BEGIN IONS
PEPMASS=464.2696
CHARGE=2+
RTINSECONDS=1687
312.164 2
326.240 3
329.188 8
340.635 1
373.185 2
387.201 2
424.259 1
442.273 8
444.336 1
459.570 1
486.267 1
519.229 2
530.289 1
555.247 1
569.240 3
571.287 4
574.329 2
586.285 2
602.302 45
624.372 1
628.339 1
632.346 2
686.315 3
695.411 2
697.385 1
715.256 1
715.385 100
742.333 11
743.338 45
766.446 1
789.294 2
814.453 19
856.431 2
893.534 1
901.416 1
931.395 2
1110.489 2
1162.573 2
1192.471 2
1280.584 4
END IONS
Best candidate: IVLC[+57.0215]LPGR
Reliability: 99%
Mods: carbamidomethylation on C4
Matched intensity: 65%
Backbone bonds with an ion: 5 of 7
From protein: Histidine biosynthesis trifunctional protein (PDIGIT_LOCUS12493, A0A9W4XYA3)
Protein positions: 101-108
Residues whose order the peaks leave open: P6-R8
Peaks accounted for: 329.188 -> y3; 442.273 -> y4; 602.302 -> y5; 715.385 -> y6; 814.453 -> y7; 326.240 -> b3; 486.267 -> b4; 312.164 -> y3-NH3; 424.259 -> y4-H2O; 373.185 -> int. VLC[+57.0215]; 387.201 -> int. LC[+57.0215]L

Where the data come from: The sample was prepared from Periconia digitata. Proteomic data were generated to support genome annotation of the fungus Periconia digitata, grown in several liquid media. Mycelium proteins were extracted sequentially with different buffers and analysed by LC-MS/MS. Conditions of this sample: strain: Y3 (CNCM I-4278); material: mycelium. Digestion enzyme: trypsin. Acquired on timsTOF Pro.